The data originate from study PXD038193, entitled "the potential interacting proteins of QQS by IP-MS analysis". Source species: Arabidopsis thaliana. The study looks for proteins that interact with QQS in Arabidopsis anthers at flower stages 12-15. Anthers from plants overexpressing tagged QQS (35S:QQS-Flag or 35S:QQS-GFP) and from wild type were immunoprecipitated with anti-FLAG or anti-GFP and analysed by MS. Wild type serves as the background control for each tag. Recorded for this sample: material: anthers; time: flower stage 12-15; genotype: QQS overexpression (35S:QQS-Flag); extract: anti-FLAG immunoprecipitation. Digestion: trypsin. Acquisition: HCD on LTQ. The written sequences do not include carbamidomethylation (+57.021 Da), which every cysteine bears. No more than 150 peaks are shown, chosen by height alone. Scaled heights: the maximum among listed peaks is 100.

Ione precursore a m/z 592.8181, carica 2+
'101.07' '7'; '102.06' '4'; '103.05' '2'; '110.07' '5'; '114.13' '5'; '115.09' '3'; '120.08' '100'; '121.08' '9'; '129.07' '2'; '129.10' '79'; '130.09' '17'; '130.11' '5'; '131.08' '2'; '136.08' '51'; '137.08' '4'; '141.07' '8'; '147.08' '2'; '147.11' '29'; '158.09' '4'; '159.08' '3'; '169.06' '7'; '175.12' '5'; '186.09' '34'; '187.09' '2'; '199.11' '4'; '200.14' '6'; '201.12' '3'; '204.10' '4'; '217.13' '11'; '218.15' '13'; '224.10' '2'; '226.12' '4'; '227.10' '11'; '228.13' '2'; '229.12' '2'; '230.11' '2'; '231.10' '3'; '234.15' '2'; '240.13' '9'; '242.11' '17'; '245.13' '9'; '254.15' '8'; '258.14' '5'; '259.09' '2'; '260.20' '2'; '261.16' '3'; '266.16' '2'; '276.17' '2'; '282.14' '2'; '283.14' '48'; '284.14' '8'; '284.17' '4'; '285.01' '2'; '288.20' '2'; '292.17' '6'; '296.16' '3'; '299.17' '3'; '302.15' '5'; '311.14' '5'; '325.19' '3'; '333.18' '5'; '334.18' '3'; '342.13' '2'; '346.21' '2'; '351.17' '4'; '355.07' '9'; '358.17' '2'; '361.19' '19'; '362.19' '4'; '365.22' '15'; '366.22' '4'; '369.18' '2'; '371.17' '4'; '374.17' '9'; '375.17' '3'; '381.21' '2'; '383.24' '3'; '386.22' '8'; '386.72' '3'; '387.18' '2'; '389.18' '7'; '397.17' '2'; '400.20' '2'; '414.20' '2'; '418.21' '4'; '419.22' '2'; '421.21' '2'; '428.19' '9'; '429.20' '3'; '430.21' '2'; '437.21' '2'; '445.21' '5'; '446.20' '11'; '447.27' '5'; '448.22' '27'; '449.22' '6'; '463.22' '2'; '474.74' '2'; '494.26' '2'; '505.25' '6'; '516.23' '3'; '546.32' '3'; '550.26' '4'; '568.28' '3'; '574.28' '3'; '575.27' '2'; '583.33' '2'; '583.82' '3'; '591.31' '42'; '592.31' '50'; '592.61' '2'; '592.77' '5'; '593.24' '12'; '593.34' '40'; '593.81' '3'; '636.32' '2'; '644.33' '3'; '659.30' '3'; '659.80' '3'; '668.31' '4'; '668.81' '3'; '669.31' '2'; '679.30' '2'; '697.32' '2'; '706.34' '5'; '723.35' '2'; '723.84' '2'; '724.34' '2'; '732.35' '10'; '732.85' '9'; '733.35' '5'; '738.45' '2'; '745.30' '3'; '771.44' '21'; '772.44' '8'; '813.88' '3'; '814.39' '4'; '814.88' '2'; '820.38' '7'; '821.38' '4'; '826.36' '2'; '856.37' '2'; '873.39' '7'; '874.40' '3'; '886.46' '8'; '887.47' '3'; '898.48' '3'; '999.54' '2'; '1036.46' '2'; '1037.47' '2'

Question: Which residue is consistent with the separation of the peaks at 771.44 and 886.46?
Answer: Delta = 115.02; match: aspartate (D) (residue mass 115.03).

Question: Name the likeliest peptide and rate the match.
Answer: ANIDPQVTAQK (almost certain, 98%)

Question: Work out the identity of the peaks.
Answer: immonium Q = 101.07 | y1-H2O = 129.10 | y1-NH3 = 130.09 | y1-H2O iso1 = 130.11 | y1 = 147.11 | a2 = 158.09 | b2-NH3 = 169.06 | b2 = 186.09 | b2 iso1 = 187.09 | y2-NH3 = 258.14 | b3-NH3 = 282.14 | b3 = 299.17 | y7^2+ = 386.22 | y7^2+ iso1 = 386.72 | b4-NH3 = 397.17 | b4 = 414.20 | y5 = 546.32 | y7 = 771.44 | y7 iso1 = 772.44 | y8 = 886.46 | y8 iso1 = 887.47 | y9 = 999.54
Likely also present: FYKEEEKNDPEFAK/3 at m/z 591.95, with y2 = 218.15 | b2 = 311.14 | y3 = 365.22 | y4 = 494.26 | b4 = 568.28 | y5 = 591.31 | b5 = 697.32 | y6 = 706.34 | y7 = 820.38 | b6 = 826.36